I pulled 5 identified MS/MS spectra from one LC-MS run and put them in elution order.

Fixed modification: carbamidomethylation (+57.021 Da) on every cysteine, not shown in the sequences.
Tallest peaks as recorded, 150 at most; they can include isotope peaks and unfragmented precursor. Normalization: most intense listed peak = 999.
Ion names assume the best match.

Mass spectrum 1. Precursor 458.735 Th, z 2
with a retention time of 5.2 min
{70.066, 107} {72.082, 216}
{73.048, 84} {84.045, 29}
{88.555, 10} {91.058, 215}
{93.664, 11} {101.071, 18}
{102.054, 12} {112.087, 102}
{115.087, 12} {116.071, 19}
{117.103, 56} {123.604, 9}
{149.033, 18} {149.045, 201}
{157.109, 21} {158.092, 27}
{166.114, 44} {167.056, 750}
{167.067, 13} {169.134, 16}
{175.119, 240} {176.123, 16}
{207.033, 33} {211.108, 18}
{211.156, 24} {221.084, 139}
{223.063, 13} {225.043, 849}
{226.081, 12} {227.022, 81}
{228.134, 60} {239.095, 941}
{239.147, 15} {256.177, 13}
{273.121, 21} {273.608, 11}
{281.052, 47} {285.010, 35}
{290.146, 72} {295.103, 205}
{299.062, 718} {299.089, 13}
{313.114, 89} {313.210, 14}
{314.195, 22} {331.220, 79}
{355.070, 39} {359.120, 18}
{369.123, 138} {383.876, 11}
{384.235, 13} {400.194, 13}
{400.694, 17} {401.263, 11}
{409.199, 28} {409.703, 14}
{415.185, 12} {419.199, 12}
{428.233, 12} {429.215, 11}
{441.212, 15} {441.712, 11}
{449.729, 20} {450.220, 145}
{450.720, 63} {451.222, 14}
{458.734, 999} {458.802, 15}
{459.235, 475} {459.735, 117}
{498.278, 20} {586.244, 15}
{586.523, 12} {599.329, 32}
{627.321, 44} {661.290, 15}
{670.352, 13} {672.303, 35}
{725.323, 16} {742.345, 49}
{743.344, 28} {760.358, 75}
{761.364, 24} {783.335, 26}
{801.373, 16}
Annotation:
precursor++: 458.734
precursor++ 13C: 459.235
y1+: 175.119
imm. V: 72.082
precursor-NH3++: 450.220
precursor++ 13C2: 459.735
imm. R-NH3: 112.087
y6+: 760.358
y2+: 290.146
precursor-NH3++ 13C: 450.720
b6+: 742.345
b5+: 627.321
a5+: 599.329
imm. E-H2O: 84.045
b6+ 13C: 743.344
y1-NH3+: 158.092
y6+ 13C: 761.364
y1-H2O+: 157.109
y2-NH3+: 273.121
precursor-H2O++: 449.729
b4+: 498.278
imm. Q: 101.071
y1+ 13C: 176.123
b6-NH3+: 725.323
b2-NH3+: 239.147
y5+: 661.290
precursor-NH3++ 13C2: 451.222
b3+: 384.235
b2+: 256.177
imm. E: 102.054
Proposed peptides: {"RVQNEDR": "99%"}
Calculated mass: 915.4522 Da
Explained intensity: 35%
Cleavages seen: 6 of 6
Observed mass: 915.455 Da

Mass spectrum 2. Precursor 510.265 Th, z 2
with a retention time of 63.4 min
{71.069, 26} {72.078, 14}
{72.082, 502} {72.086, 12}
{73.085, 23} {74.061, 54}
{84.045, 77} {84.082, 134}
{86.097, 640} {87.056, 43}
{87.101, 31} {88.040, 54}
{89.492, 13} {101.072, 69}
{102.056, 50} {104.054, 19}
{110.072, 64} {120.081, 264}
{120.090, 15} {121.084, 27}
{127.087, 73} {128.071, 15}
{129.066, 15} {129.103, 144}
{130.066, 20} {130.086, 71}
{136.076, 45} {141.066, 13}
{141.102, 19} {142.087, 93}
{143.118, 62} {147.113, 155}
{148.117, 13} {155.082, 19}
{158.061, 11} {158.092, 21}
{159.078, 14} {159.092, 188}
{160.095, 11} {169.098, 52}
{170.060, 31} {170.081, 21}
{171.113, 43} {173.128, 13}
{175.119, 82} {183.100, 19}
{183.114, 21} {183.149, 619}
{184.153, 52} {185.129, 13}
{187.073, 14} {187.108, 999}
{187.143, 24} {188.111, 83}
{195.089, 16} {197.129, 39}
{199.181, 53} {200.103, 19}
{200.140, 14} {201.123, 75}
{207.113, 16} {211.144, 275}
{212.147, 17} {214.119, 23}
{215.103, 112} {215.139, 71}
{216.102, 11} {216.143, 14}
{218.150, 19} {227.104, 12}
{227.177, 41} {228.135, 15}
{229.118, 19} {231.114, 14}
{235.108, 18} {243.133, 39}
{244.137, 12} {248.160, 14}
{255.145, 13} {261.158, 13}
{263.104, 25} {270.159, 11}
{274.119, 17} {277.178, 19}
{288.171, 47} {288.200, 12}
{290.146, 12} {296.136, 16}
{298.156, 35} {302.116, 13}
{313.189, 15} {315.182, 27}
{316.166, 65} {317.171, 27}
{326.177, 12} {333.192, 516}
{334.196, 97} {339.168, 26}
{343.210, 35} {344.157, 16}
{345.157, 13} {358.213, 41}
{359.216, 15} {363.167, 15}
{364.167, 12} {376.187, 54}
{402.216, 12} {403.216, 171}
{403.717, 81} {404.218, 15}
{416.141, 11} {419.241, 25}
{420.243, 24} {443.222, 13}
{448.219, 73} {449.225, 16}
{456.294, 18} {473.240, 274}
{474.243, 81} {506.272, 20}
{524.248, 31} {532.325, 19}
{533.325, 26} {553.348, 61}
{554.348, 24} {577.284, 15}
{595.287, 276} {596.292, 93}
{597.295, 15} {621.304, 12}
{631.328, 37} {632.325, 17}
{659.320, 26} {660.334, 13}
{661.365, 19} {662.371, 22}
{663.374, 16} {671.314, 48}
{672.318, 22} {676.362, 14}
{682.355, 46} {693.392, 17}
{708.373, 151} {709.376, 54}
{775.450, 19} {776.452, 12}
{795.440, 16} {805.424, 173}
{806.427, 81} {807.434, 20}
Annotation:
a2+: 187.108
imm. L/I: 86.097
int PI-CO: 183.149
y2+: 333.192
imm. V: 72.082
y4+: 595.287
int PI: 211.144
int PIFD: 473.240
imm. F: 120.081
imm. W: 159.092
y6+: 805.424
y6++: 403.216
y1+: 147.113
y5+: 708.373
y1-H2O+: 129.103
imm. K-NH3: 84.082
b2+: 215.103
y2+ 13C: 334.196
y4+ 13C: 596.292
a2+ 13C: 188.111
y6+ 13C: 806.427
y6++ 13C: 403.717
int PIFD 13C: 474.243
y3+: 448.219
y1-NH3+: 130.086
y2-NH3+: 316.166
y5+ 13C: 709.376
int IFD: 376.187
a1+: 88.040
int PI-CO 13C: 184.153
int PIF: 358.213
int VP: 197.129
imm. L/I 13C: 87.101
imm. F 13C: 121.084
y2-NH3+ 13C: 317.171
y2-H2O+: 315.182
int PIFDW: 659.320
int FD: 263.104
imm. V 13C: 73.085
y6+ 13C2: 807.434
int FD-CO: 235.108
int DW-CO: 274.119
int PI 13C: 212.147
y3+ 13C: 449.225
y4+ 13C2: 597.295
y6++ 13C2: 404.218
int PIF 13C: 359.216
y1+ 13C: 148.117
int DW: 302.116
int IF: 261.158
imm. W 13C: 160.095
Proposed peptides: {"DVPIFDWK": "99%"}
Calculated mass: 1018.5124 Da
Explained intensity: 73%
Cleavages seen: 6 of 7
Observed mass: 1018.515 Da

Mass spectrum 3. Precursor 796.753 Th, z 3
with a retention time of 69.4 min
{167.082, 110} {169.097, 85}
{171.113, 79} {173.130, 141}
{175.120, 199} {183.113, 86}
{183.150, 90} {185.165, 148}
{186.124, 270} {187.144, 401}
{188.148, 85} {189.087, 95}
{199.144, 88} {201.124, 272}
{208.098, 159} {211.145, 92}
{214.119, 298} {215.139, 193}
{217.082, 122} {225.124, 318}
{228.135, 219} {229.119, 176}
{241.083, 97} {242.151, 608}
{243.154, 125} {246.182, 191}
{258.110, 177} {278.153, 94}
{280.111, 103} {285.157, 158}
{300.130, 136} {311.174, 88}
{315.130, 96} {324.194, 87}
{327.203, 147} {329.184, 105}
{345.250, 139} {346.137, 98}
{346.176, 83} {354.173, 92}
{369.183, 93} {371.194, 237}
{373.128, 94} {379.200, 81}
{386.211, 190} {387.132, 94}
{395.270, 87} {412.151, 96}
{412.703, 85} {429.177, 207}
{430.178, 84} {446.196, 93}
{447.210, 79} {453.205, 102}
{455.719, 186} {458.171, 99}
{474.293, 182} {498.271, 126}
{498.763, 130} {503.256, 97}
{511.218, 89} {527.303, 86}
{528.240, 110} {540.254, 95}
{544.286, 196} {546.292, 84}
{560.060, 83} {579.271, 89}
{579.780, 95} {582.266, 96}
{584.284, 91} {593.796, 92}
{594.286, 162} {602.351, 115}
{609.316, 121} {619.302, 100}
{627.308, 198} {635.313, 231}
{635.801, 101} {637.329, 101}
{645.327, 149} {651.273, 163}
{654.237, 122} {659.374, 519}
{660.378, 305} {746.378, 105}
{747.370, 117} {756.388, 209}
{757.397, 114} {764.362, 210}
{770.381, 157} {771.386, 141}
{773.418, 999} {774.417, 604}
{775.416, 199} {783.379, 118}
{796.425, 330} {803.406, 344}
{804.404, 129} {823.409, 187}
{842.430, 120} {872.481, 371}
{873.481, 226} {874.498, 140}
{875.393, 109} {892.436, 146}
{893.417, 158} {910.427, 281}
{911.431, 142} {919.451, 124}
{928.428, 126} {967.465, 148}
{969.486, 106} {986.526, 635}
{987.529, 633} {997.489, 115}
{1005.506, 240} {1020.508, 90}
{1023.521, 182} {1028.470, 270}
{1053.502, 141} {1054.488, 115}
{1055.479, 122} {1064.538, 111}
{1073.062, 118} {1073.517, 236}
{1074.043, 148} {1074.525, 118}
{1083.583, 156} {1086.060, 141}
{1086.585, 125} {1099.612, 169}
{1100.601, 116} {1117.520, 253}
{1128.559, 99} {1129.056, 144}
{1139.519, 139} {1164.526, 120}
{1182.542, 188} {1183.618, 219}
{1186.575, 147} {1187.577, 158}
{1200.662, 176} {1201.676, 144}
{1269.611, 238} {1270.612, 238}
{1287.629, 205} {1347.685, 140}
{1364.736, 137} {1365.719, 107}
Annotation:
y8+: 803.406
y1+: 175.120
y5+: 544.286
y3+: 386.211
y11+: 1182.542
b3+: 285.157
y6+: 645.327
y10+: 1053.502
y8+ 13C: 804.404
y11-H2O+: 1164.526
y7+: 746.378
y3-NH3+: 369.183
b2+: 171.113
Proposed peptides: {"GLNLLINNAGLIESYGTTSAPNR": "90%"}
Calculated mass: 2387.2445 Da
Explained intensity: 8%
Cleavages seen: 10 of 22
Observed mass: 2387.237 Da
Likely interfering peptide: LQESEVHSIYTLNVNGQEVVK (3+, m/z 796.08): b2+ 242.151, y2+ 246.182, y3+ 345.250, b3+ 371.194, y4+ 474.293, y5+ 602.351, y6+ 659.374, y7+ 773.418, y8+ 872.481, b8+ 910.427, y9+ 986.526, b9+ 1023.521, y10+ 1099.612, b10+ 1186.575, y11+ 1200.662, b11+ 1287.629

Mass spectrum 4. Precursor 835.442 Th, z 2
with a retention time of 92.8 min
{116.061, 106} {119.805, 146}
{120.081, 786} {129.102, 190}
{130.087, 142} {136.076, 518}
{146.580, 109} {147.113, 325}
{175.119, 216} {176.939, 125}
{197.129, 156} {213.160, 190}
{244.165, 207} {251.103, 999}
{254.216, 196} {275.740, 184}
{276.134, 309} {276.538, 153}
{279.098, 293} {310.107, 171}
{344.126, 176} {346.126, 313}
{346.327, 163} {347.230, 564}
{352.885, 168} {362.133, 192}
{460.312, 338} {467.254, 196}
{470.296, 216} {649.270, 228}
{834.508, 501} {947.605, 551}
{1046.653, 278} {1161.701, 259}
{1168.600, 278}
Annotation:
a2+: 251.103
imm. F: 120.081
y3+: 347.230
y8+: 947.605
imm. Y: 136.076
y4+: 460.312
y1+: 147.113
int TED: 346.126
int FQ: 276.134
b2+: 279.098
y9+: 1046.653
y10+: 1161.701
b3-H2O+: 362.133
int VL: 213.160
y1-H2O+: 129.102
y1-NH3+: 130.087
Proposed peptides: {"DYTEDVLFQVLSLK": "99%"}
Calculated mass: 1668.8611 Da
Explained intensity: 63%
Cleavages seen: 7 of 13
Observed mass: 1668.869 Da

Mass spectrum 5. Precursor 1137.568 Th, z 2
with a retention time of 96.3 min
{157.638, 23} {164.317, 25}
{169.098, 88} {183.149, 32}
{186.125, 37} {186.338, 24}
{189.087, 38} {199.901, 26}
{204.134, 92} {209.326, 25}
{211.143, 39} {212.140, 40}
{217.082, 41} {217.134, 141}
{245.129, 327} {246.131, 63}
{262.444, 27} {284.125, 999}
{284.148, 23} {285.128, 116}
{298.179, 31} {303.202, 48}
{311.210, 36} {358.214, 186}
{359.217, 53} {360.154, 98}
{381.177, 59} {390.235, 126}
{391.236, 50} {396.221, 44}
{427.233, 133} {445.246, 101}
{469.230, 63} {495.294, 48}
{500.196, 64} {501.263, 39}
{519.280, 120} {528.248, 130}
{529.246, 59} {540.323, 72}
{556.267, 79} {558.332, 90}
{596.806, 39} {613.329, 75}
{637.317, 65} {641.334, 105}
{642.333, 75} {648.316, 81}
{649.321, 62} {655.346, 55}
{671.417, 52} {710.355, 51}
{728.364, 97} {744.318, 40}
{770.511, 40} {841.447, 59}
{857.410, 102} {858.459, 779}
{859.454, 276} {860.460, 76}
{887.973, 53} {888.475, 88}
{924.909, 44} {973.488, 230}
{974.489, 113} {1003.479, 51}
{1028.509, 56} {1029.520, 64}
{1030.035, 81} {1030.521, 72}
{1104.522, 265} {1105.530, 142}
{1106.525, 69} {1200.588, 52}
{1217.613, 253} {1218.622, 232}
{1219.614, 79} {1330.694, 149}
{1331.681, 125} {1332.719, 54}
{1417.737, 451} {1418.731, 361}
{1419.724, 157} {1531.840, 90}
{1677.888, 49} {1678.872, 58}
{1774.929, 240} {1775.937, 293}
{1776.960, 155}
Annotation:
int PAD: 284.125
y8+: 858.459
y13+: 1417.737
y13+ 13C: 1418.731
int PF: 245.129
y16+ 13C: 1775.937
y10+: 1104.522
y11+: 1217.613
y16+: 1774.929
y11+ 13C: 1218.622
y9+: 973.488
int PFI: 358.214
y13+ 13C2: 1419.724
y12+: 1330.694
y10+ 13C: 1105.530
int PF-CO: 217.134
int PADPF: 528.248
y4+: 390.235
y5+: 519.280
int PAD 13C: 285.128
y9+ 13C: 974.489
int PADPFI: 641.334
b8+: 857.410
int PFIS: 445.246
int DPF: 360.154
y2+: 204.134
int PFISL: 558.332
int PA: 169.098
y16++ 13C: 888.475
y6+: 648.316
int PADPFI 13C: 642.333
y10+ 13C2: 1106.525
b5+: 500.196
y19++: 1029.520
int PLEE: 469.230
int PF 13C: 246.131
y6+ 13C: 649.321
int PADP: 381.177
y8-NH3+: 841.447
int PFI 13C: 359.217
y16++: 887.973
y11-NH3+: 1200.588
int PFISLL: 671.417
y4+ 13C: 391.236
y15+: 1677.888
y3+: 303.202
b2+: 217.082
b7+: 744.318
y5-H2O+: 501.263
int PL: 211.143
a2+: 189.087
y2-H2O+: 186.125
int PL-CO: 183.149
Proposed peptides: {"SEPADPFISLLMDPLEESVGK": "99%"}
Calculated mass: 2273.1137 Da
Explained intensity: 77%
Cleavages seen: 15 of 20
Observed mass: 2273.121 Da

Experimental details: The runs appear to be proteomic (1 µg total) injections of what may be sand samples, possibly extracted with acetic acid. They fall into two groups (e1 and e2) with three runs each. Proteins were subjected to digestion with trypsin. Fragmentation was carried out by HCD.